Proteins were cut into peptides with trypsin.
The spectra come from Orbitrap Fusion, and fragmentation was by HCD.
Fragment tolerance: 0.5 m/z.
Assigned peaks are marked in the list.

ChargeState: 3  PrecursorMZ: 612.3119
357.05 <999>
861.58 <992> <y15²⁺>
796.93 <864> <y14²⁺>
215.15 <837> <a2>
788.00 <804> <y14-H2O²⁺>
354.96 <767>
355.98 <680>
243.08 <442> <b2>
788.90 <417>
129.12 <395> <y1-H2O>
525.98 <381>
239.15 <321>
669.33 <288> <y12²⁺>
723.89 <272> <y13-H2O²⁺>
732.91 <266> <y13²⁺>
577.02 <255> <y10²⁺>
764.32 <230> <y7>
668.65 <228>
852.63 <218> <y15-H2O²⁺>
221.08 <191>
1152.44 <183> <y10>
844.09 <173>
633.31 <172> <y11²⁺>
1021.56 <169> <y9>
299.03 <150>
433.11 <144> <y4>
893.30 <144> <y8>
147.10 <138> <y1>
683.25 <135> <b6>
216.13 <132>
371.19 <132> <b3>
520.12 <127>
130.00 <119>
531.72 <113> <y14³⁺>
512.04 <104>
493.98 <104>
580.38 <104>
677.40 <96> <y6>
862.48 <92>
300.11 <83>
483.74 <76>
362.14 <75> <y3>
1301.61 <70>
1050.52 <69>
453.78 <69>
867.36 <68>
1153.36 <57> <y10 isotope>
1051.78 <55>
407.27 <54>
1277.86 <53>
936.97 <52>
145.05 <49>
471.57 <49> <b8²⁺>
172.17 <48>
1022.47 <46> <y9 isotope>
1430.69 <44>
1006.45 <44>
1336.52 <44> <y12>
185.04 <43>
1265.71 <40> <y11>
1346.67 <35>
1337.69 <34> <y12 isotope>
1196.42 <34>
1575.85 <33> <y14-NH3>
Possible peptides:
  LEQQALMKESDEASKK, probability 0.99
Modified residues: none | Monoisotopic mass: 1833.9142 Da | Explained intensity: 56% | Cleavages seen: 13 of 15 | Measured neutral mass: 1833.914 Da | Order taken from the database: D11-E12, S14-K15